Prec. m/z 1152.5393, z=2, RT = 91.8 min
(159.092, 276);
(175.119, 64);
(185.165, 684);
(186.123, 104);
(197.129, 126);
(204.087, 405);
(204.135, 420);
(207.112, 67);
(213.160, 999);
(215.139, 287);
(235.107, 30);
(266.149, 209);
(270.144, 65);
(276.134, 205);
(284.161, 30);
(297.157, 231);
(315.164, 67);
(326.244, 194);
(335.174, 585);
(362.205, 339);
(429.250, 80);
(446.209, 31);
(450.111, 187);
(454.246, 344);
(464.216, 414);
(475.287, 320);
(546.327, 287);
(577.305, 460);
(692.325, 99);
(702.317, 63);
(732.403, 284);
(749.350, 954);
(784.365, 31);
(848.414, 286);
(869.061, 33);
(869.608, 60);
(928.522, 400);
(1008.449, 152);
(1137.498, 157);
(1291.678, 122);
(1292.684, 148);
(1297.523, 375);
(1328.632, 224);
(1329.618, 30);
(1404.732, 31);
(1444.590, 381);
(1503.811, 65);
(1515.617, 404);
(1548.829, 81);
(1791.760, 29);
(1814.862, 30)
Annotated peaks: 204.135: y2+; 335.174: y3+; 464.216: y4+; 577.305: y5+; 692.325: y6+; 749.350: y7+; 848.414: y8+; 1008.449: y9+; 1137.498: y10+; 1297.523: y11+; 1444.590: y12+; 1515.617: y13+; 213.160: b2+; 326.244: b3+; 186.123: y2-H2O+; 446.209: y4-H2O+; 185.165: a2+; 197.129: int. LT-H2O; 207.112: int. SF-CO; 215.139: int. LT; 235.107: int. SF; 276.134: int. FQ; 450.111: int. C[+57.0215]EC[+57.0215]
Call: VLLTSFQAFC[+57.0215]EC[+57.0215]VGDLEMGK
Confidence in the match: almost certain, 99%
Molecular formula: C100H158N24O32S3
Calculated monoisotopic mass: 2303.0636 Da
Precursor mass error: +0.2 ppm
Explained intensity: 64%
Cleavages seen: 14 of 19
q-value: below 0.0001

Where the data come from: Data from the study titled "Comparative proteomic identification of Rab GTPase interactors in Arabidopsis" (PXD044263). The sample originates from Arabidopsis thaliana. The digest was prepared with trypsin. Tandem mass spectra were obtained on Q Exactive.